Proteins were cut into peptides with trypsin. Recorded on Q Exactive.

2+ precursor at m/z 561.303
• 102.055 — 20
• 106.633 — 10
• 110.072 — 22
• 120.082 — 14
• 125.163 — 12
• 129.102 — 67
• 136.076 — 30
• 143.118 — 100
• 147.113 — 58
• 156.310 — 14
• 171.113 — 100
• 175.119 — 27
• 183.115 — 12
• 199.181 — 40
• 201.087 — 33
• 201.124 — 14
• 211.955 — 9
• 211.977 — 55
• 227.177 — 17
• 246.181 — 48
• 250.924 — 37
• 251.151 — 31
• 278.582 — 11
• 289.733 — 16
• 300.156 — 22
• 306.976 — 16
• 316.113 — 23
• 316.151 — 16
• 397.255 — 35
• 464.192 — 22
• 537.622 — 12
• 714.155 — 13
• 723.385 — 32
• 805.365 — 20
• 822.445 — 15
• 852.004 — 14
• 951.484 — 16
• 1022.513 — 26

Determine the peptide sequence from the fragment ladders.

A precursor at m/z 561.303 with charge 2+ means a neutral mass of 1120.591 Da.

We read the y series from the C-terminus, starting from water plus a proton (19.018):
y1 147.113: +128.095 = K
y3 397.255: +250.142 = perhaps H + L/I (order unknown)
y5 723.385: +326.130 = perhaps Y + Y
y6 822.445: +99.060 = V
y7 951.484: +129.039 = E
y8 1022.513: +71.029 = A
End of the y ladder to MH+: 99.09 = V

We read the b series from the N-terminus, starting from a proton (1.007):
b2 171.113: +170.106 = perhaps A + V, or G + L/I (order unknown)
b3 300.156: +129.043 = E

Result: VAEV[326.130 Da][250.142 Da]K, incomplete where a mass is shown.

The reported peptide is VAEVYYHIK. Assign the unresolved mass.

- YY: calculated 326.127, observed 326.130
- HI: calculated 250.143, observed 250.142
Total: 1120.592 Da calculated, 1120.591 Da from the precursor.

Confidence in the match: almost certain, 99%
Fragment assignments:
  171.113 b2
  143.118 a2
  129.102 y1-H2O
  147.113 y1
  397.255 y3
  201.087 int(AE)
  723.385 y5
  251.151 int(HI)
  136.076 Imm-Y
  1022.513 y8
  110.072 Imm-H
  464.192 int(YYH)
  300.156 b3
  102.055 Imm-E
  951.484 y7
  822.445 y6